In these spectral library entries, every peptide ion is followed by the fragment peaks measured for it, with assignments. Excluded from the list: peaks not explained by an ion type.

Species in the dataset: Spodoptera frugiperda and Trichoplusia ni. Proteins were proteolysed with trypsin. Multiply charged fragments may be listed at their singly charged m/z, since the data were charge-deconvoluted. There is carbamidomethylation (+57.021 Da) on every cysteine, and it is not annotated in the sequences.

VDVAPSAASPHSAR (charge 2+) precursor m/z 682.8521
157.097	12	internal PS-CO
159.076	11	internal SA
185.092	19	internal PS
187.108	11	a2
215.103	69	b2
238.119	12	internal APS-H2O
256.129	15	internal APS
286.140	30	internal DVA
286.176	17	a3
314.171	161	b3
327.166	15	internal APSA
385.213	34	b4
442.224	13	y9²⁺
567.300	74	y5
654.332	79	y6
725.368	82	y7
796.404	67	y8
883.440	124	y9
962.476	34	y10-H2O
963.467	21	y10-NH3
980.491	999	y10
1051.526	143	y11
Confidence in the match: firm

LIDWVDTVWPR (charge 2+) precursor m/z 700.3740
199.180	600	a2
227.177	112	b2
272.172	169	y2
274.120	112	internal DW-CO
302.115	106	internal DW
342.200	277	b3
658.374	397	y5
773.397	897	y6
872.468	576	y7
1058.547	289	y8
1173.572	999	y9
Confidence in the match: firm

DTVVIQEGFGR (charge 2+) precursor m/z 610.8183
175.118	69	y1
189.087	68	a2
199.072	89	b2-H2O
217.082	155	b2
298.140	502	b3-H2O
316.151	281	b3
403.711	53	y7²⁺
415.221	142	b4
436.232	146	y4
565.274	191	y5
676.305	33	y6-NH3
693.332	498	y6
806.416	999	y7
905.485	739	y8
1004.548	117	y9
Confidence in the match: firm